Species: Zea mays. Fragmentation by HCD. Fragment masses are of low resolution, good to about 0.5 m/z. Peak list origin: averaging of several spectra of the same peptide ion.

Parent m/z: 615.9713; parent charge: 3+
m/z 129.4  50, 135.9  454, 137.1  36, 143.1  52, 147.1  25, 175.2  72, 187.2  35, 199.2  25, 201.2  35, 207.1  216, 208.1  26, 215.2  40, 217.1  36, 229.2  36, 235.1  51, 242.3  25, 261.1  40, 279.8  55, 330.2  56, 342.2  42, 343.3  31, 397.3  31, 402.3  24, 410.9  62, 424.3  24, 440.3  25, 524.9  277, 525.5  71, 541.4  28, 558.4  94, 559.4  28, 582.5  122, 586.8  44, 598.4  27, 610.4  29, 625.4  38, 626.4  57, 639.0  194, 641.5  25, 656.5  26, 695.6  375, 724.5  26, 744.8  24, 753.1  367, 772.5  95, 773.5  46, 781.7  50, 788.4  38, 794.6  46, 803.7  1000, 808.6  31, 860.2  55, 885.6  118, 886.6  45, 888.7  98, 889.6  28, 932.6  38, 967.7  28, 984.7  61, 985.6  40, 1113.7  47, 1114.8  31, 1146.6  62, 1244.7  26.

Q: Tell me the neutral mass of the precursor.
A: Take the m/z, subtract 1.00728, multiply what remains by 3, and you get 1844.892 Da.

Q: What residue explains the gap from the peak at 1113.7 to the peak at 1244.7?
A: The interval measures 131.0 and matches methionine (M), residue mass 131.0.

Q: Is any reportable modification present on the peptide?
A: Nope.

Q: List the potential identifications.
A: AYFGYMEVLFNNHIK 99%

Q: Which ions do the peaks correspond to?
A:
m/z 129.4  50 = unknown, 135.9  454 = Y immonium, 137.1  36 = unknown, 143.1  52 = unknown, 147.1  25 = y1, 175.2  72 = unknown, 187.2  35 = unknown, 199.2  25 = unknown, 201.2  35 = unknown, 207.1  216 = a2, 208.1  26 = unknown, 215.2  40 = unknown, 217.1  36 = b2-H2O, 229.2  36 = unknown, 235.1  51 = b2, 242.3  25 = y2-H2O, 261.1  40 = unknown, 279.8  55 = unknown, 330.2  56 = unknown, 342.2  42 = unknown, 343.3  31 = unknown, 397.3  31 = y3, 402.3  24 = unknown, 410.9  62 = unknown, 424.3  24 = unknown, 440.3  25 = unknown, 524.9  277 = unknown, 525.5  71 = unknown, 541.4  28 = unknown, 558.4  94 = unknown, 559.4  28 = unknown, 582.5  122 = unknown, 586.8  44 = unknown, 598.4  27 = unknown, 610.4  29 = unknown, 625.4  38 = y5, 626.4  57 = unknown, 639.0  194 = unknown, 641.5  25 = unknown, 656.5  26 = unknown, 695.6  375 = y11-H2O++, 724.5  26 = unknown, 744.8  24 = unknown, 753.1  367 = unknown, 772.5  95 = y6, 773.5  46 = y6 iso1, 781.7  50 = unknown, 788.4  38 = unknown, 794.6  46 = unknown, 803.7  1000 = unknown, 808.6  31 = unknown, 860.2  55 = unknown, 885.6  118 = y7, 886.6  45 = y7 iso1, 888.7  98 = unknown, 889.6  28 = unknown, 932.6  38 = unknown, 967.7  28 = unknown, 984.7  61 = y8, 985.6  40 = y8 iso1, 1113.7  47 = y9, 1114.8  31 = y9 iso1, 1146.6  62 = unknown, 1244.7  26 = y10.

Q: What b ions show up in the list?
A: b2.

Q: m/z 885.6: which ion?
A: m/z 885.6 is identified as y7, representing the last 7 residues (LFNNHIK), charge 1+.